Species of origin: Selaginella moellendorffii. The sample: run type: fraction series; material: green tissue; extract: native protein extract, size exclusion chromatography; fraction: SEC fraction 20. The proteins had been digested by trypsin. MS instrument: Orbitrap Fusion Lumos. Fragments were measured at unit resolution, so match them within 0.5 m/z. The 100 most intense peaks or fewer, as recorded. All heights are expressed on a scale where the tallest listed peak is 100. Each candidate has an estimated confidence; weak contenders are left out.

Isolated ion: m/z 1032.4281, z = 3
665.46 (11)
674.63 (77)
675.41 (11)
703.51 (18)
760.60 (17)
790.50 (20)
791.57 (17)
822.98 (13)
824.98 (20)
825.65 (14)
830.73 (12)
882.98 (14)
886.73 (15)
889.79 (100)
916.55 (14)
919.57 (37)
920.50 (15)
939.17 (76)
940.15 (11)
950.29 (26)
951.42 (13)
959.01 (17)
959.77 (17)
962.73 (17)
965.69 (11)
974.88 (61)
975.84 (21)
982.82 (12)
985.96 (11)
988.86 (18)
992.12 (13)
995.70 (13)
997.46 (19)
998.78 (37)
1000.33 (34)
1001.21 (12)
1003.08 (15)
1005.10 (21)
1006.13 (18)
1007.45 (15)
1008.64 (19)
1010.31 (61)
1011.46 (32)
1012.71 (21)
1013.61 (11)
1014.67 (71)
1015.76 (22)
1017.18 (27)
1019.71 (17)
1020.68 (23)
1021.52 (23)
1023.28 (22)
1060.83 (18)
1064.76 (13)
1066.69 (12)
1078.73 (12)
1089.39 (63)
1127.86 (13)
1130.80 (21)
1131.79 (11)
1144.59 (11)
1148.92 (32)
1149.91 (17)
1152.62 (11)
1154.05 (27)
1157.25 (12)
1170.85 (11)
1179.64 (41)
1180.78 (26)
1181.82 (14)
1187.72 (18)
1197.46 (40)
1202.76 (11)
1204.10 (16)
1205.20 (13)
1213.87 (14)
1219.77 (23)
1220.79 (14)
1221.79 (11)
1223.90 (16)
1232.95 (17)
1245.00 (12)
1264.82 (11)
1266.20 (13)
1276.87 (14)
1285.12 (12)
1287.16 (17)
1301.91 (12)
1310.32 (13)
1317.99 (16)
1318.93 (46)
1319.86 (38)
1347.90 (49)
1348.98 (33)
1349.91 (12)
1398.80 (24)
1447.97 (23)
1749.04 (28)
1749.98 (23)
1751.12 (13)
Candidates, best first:
#1 NADPFSASEGTAAVEEGDPAN(deam)GSEEAEEEGK 95%
Error: -0.7 ppm | Intensity explained: 47% | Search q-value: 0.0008 | From protein: PROP1-like PPR domain-containing protein (SELMODRAFT_409004, D8R951) | Species: Selaginella moellendorffii
Peaks accounted for: y10 = 1064.76 | y11 +N(deam) = 1179.64 | y13 +PA = 1347.90 | y13 2+ = 674.63 | y15 2+ +GD = 760.60 | y17 2+ +EE = 889.79 | y18 2+ +V = 939.17 | y19 2+ +A = 974.88 | y20 2+ +A = 1010.31 | y22 2+ +GT = 1089.39 | y24 2+ +SE = 1197.46 | y25 2+ +A = 1232.95 | b7 = 703.51 | b8 +S = 790.50 | b9 +E = 919.57 | b12 +GTA = 1148.92 | b13 +A = 1219.77 | b14 +V = 1318.93 | b15 +E = 1447.97 | b18 +EGD = 1749.04 | b27 2+ = 1317.99 | b12-H2O = 1130.80 | b13-NH3 = 1202.76 | b12-H2O iso1 = 1131.79 | b12 iso1 = 1149.91 | y11 iso1 = 1180.78 | b13 iso1 = 1220.79 | b14 iso1 = 1319.86 | y13 iso1 = 1348.98 | b18 iso1 = 1749.98